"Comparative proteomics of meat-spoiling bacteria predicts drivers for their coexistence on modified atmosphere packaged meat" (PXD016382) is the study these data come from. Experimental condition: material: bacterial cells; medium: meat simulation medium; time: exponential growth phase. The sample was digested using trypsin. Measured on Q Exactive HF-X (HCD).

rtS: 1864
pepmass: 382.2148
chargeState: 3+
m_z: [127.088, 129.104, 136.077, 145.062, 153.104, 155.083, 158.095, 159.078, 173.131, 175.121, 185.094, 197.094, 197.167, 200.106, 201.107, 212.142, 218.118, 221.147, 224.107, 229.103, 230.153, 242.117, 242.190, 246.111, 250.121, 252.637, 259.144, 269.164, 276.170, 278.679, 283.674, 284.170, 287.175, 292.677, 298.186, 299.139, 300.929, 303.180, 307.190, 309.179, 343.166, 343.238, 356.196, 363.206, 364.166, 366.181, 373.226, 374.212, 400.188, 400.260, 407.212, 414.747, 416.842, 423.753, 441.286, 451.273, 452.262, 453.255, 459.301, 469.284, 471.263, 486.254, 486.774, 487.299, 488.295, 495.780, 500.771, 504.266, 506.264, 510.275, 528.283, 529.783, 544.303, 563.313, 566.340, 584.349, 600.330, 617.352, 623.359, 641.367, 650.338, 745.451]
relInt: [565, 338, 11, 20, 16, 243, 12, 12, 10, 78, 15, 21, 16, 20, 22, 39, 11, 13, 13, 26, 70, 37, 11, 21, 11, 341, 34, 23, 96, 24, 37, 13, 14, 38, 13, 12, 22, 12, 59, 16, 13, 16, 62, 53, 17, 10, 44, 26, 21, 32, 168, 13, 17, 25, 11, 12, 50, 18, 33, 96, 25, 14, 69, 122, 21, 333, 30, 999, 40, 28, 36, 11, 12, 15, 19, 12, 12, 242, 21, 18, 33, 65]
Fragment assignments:
| m/z | ion |
|---|---|
| 504.266 | y(4) |
| 127.088 | a(2) |
| 252.637 | y(4)++ |
| 495.780 | y(9)++ |
| 155.083 | b(2) |
| 617.352 | y(5) |
| 407.212 | y(3) |
| 276.170 | y(2) |
| 175.121 | y(1) |
| 230.153 | int TK |
| 486.774 | y(9)-H2O++ |
| 745.451 | y(6) |
| 363.206 | y(10)+++ |
| 452.262 | y(8)++ |
| 373.226 | y(6)++ |
| 212.142 | int TK-H2O |
| 242.117 | b(3) |
| 528.283 | b(6) |
| 259.144 | y(2)-NH3 |
| 400.260 | int GTKL |
| 510.275 | b(6)-H2O |
| 229.103 | int PM |
| 423.753 | y(7)++ |
| 471.263 | int PSGTK |
| 269.164 | int GTK-H2O |
| 201.107 | int PM-CO |
| 400.188 | b(5) |
| 246.111 | int SGT |
| 623.359 | b(7)-H2O |
| 145.062 | int SG |
| 641.367 | b(7) |
| 343.238 | int TKL |
| 309.179 | y(5)++ |
| 185.094 | int PS |
| 486.254 | y(4)-H2O |
| 287.175 | int GTK |
| 414.747 | y(7)-H2O++ |
| 343.166 | int PSGT |
| 224.107 | b(3)-H2O |
| 158.095 | y(1)-NH3 |
| 299.139 | b(4) |
| 159.078 | int GT |
| 584.349 | int PSGTKL |
| 600.330 | y(5)-NH3 |
| 544.303 | y(10)++ |
| 242.190 | int KL |
Match: GPSGTKLPMTR [0.99]
Chemical formula: C48H85N15O15S
Theoretical neutral mass: 1143.6070 Da
Precursor mass error: +13.6 ppm
Intensity explained: 76%
Bond coverage: 10 of 10
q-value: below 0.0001
Observed mass: 1143.623 Da
Order not shown by the fragments: none